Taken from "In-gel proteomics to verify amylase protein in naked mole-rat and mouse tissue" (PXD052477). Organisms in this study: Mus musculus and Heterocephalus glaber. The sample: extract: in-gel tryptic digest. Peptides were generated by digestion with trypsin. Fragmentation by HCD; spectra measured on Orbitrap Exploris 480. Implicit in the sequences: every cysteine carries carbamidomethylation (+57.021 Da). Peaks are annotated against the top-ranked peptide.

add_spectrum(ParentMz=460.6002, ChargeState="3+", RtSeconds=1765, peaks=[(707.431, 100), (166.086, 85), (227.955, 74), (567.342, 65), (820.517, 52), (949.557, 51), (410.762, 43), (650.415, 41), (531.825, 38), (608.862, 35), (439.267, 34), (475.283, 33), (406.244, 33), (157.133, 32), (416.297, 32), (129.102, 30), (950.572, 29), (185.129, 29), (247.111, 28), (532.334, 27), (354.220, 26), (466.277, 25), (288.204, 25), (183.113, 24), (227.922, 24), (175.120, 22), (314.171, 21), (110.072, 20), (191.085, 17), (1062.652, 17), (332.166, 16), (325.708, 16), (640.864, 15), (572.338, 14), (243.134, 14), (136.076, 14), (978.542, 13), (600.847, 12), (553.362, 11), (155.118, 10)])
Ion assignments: 175.120 is y1; 288.204 is y2; 416.297 is y3; 553.362 is y4; 650.415 is y5; 325.708 is y5²⁺; 707.431 is y6; 354.220 is y6²⁺; 820.517 is y7; 410.762 is y7²⁺; 949.557 is y8; 475.283 is y8²⁺; 1062.652 is y9; 531.825 is y9²⁺; 567.342 is y10²⁺; 640.864 is y11²⁺; 247.111 is b2; 466.277 is y8-H2O²⁺; 608.862 is y11-CH4SO²⁺; 183.113 is b2-CH4SO; 439.267 is precursor-CH4SO³⁺; 157.133 is int. AL-CO; 185.129 is int. AL; 243.134 is int. LE; 314.171 is int. ALE; 332.166 is int. M(ox)AL; 110.072 is immonium H
Possible peptides:
1) VM(ox)ALELGPHKIR (very high, 99%)
Modifications: oxidation on M2 | Elemental formula: C61H106N18O16S | Error: +2.4 ppm | Explained intensity: 69% | Measured neutral mass: 1378.779 Da | Order not shown by the fragments: none